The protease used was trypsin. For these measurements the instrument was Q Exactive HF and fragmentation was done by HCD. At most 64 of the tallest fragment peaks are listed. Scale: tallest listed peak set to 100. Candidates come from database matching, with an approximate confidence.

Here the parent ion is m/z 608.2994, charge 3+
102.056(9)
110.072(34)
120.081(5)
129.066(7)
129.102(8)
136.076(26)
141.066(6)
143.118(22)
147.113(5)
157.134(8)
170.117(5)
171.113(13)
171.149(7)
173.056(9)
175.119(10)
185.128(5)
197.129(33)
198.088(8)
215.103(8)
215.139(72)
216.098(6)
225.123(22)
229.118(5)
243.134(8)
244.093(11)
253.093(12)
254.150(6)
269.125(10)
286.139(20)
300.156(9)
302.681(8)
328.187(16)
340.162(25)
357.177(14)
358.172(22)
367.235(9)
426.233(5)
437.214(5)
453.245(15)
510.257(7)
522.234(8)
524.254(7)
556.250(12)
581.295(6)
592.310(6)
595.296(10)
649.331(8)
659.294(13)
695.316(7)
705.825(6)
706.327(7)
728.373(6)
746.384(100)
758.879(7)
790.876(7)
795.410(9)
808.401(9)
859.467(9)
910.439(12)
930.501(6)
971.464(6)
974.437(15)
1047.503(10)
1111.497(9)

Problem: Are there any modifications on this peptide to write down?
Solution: Yes, the peptide is modified: oxidation on M14.

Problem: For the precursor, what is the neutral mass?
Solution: The neutral mass is 1821.876 Da, from (m/z − 1.00728) × 3.

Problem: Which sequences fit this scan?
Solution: ELGLDAIHDTVHEM(+15.99)AR
Chance of being right: 99%

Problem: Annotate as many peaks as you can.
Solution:
102.056 → a(1)
110.072 → Imm-H
175.119 → y(1)
215.139 → a(2)
225.123 → b(2)-H2O
243.134 → b(2)
286.139 → internal GLD
300.156 → b(3)
357.177 → internal GLDA
437.214 → internal DAIH
510.257 → b(5)-H2O
522.234 → y(4)
524.254 → b(10)-H2O 2+
556.250 → y(9) 2+
581.295 → b(6)-H2O
595.296 → y(5)-CH4SO
659.294 → y(5)
705.825 → y(12) 2+
706.327 → y(12) 2+ isotope
758.879 → y(14)-CH4SO 2+
790.876 → y(14) 2+
795.410 → y(7)-CH4SO
910.439 → y(8)-CH4SO
974.437 → y(8)
1047.503 → b(10)-H2O
1111.497 → y(9)

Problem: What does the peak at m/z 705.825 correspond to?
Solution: m/z 705.825: y(12) 2+, the last 12 residues (DAIHDTVHEMAR), charge 2+.

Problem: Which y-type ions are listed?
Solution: y1, y4, y5, y8, y9, y12 and y14.

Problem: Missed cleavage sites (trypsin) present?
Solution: Missed cleavages: none.

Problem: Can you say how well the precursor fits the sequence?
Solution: Taking 608.2966 as the calculated m/z, the error equals +4.6 ppm.